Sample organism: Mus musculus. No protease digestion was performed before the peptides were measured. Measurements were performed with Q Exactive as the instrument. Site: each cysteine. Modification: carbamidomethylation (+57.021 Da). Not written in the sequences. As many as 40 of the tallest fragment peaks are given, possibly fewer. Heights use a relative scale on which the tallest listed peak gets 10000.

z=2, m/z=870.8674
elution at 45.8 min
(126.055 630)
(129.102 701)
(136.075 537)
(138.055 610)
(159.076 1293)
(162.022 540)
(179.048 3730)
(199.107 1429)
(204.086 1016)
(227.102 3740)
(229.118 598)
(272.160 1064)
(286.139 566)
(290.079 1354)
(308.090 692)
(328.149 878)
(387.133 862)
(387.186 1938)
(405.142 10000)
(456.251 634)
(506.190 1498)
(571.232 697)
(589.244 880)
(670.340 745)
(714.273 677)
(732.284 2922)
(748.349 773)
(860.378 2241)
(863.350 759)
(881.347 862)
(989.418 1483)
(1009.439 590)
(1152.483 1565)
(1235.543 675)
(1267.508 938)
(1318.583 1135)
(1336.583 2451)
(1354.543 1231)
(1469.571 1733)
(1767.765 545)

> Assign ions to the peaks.
imm Y at 136.075; b2 at 159.076; y1 at 179.048; int(TP) at 199.107; int(PE) at 227.102; int(ID) at 229.118; b3 at 272.160; int(GID) at 286.139; y2-H2O at 290.079; y2 at 308.090; int(PET) at 328.149; y3-H2O at 387.133; b4 at 387.186; y3 at 405.142; y4 at 506.190; b6-H2O at 571.232; b6 at 589.244; y6-H2O at 714.273; y6 at 732.284; y7 at 860.378; b8 at 881.347; y8 at 989.418; b9 at 1009.439; y9 at 1152.483; b11 at 1235.543; y10 at 1267.508; b12-H2O at 1318.583; b12 at 1336.583; y11 at 1354.543; y12 at 1469.571

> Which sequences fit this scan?
TGIDSDYEKPETPEC
Assignment confidence: 0.99

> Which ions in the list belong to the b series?
b2, b3, b4, b6, b8, b9, b11 and b12.

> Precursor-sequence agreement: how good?
m/z calculated: 870.8671. Resulting error: +0.4 ppm.

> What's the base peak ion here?
At m/z 405.142 the ion is y3, which denotes the last 3 residues (PEC), charge 1+.